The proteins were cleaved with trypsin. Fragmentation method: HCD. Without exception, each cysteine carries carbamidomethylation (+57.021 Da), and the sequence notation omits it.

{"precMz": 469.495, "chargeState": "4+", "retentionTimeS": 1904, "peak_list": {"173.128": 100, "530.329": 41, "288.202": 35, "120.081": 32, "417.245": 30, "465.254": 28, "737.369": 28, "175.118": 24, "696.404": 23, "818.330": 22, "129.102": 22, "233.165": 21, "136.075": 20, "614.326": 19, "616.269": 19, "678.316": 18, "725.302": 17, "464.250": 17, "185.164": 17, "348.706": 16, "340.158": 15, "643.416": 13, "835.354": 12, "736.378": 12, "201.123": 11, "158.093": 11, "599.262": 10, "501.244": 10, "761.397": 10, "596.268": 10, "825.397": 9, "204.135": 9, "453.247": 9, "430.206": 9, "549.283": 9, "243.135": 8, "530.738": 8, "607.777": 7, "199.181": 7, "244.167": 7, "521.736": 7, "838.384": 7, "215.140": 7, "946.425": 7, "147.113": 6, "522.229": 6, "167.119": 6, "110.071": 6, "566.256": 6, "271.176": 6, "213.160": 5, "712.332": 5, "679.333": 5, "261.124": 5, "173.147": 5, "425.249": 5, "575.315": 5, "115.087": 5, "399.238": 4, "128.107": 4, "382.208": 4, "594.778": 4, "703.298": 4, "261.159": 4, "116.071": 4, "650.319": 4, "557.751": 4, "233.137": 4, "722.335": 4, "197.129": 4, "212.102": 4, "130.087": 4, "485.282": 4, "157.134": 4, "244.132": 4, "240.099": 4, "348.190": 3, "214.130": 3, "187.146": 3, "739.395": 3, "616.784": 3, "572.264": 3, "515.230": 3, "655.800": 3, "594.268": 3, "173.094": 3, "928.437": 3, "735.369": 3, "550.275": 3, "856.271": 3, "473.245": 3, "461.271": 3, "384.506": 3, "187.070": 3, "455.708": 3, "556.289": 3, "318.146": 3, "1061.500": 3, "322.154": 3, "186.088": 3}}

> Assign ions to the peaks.
158.093 (y1-NH3); 175.118 (y1); 214.130 (b2); 271.176 (y2-NH3); 288.202 (y2); 399.238 (y3-H2O); 417.245 (y3); 430.206 (b4); 473.245 (a5); 501.244 (b5); 521.736 (b10-H2O++); 522.229 (b10-NH3++); 530.329 (y4); 530.738 (b10++); 557.751 (b11-NH3++); 566.256 (b11++); 607.777 (b12-H2O++); 616.269 (b6); 616.784 (b12++); 643.416 (y5); 703.298 (b7); 818.330 (b8); 946.425 (b9)

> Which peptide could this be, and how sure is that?
- GRSEADSDKNATILELR (confidence 99%)

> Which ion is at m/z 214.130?
m/z 214.130 is labelled b2, which refers to the first 2 residues (GR), charge 1+.

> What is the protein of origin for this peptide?
Desmoplakin (DSP, P15924), residues 1737 to 1753.

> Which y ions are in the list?
y1, y2, y3, y4 and y5.

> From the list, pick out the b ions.
b2, b4, b5, b6, b7, b8, b9, b10, b11 and b12.